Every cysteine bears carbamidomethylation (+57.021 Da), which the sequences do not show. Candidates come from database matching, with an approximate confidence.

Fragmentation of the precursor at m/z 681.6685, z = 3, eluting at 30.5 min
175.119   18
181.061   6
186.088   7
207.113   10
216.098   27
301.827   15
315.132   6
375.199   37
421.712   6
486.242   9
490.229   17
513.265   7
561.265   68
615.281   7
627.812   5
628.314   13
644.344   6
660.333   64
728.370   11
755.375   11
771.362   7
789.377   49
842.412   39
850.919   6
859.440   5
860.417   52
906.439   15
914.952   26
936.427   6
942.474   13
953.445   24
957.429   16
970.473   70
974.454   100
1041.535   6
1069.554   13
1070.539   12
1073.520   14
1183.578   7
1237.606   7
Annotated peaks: 175.119 is y1, 375.199 is y3, 490.229 is y4, 561.265 is y5, 660.333 is y6, 789.377 is y7, 860.417 is y8, 974.454 is y9, 1073.520 is y10, 216.098 is b2, 615.281 is b5, 728.370 is b6, 842.412 is b7, 421.712 is b7(2+), 970.473 is b8, 1069.554 is b9, 1183.578 is b10, 627.812 is b11(2+), 771.362 is y7-H2O, 957.429 is y9-NH3, 953.445 is b8-NH3, 1237.606 is b11-NH3, 942.474 is a8, 186.088 is NA internal, 315.132 is NAE internal
Best candidate: SQQDRLNQVNAEVADAER
Confidence: 0.99
Modifications: none; Monoisotopic mass: 2041.9777 Da; Mass error: +2.9 ppm; Explained intensity: 82%; From protein: PX domain-containing protein (SMACR_04449, A0A8S8ZUJ2); Position in protein: 469-486; Species: Sordaria macrospora; Precursor neutral mass: 2041.984 Da

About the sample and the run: Source species: Sordaria macrospora. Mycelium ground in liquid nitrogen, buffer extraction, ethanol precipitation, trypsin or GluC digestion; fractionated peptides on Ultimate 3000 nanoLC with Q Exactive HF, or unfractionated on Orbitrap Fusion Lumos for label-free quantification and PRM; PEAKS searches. Experimental condition: strain: R19027 (wild type); genotype: wild type; genome: PRJNA391581; material: mycelium; time: 7 days; medium: BMM liquid medium; method: trypsin digestion, pH 8. The proteins were cleaved with trypsin.